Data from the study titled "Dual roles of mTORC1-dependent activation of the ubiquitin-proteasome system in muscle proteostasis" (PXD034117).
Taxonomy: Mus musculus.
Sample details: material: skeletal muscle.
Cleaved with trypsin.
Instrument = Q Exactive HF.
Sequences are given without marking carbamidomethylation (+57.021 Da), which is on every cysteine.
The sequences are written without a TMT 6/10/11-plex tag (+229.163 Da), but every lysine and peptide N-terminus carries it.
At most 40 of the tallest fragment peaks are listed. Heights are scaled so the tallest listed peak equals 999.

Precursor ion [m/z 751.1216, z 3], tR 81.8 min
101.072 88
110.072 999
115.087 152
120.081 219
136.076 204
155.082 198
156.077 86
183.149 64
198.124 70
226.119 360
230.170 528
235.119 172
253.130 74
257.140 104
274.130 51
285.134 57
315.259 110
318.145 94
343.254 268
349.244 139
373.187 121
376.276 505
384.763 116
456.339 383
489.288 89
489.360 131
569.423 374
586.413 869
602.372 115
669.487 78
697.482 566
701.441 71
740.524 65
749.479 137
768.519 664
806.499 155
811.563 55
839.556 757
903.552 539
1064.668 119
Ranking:
1) LLLQAAPQFHPGYPLK (near certain)
Calculated mass: 2250.3294 Da; Mass error: +6.0 ppm; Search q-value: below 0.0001; Protein match: Titin (Ttn, A2ASS6); Position in protein: 32409-32424
Assigned peaks: imm Q at 101.072 | imm H at 110.072 | imm F at 120.081 | imm Y at 136.076 | internal PG at 155.082 | internal PQ-CO at 198.124 | internal PQ at 226.119 | cleaved tag at 230.170 | internal HP at 235.119 | internal FH-CO at 257.140 | internal FH at 285.134 | a1 at 315.259 | internal PGY at 318.145 | b1 at 343.254 | internal PQF at 373.187 | y1 at 376.276 | b2 at 456.339 | y2 at 489.360 | b3 at 569.423 | y3 at 586.413 | a4 at 669.487 | b4 at 697.482 | a5 at 740.524 | y4 at 749.479 | b5 at 768.519 | y5 at 806.499 | a6 at 811.563 | b6 at 839.556 | y6 at 903.552 | b8 at 1064.668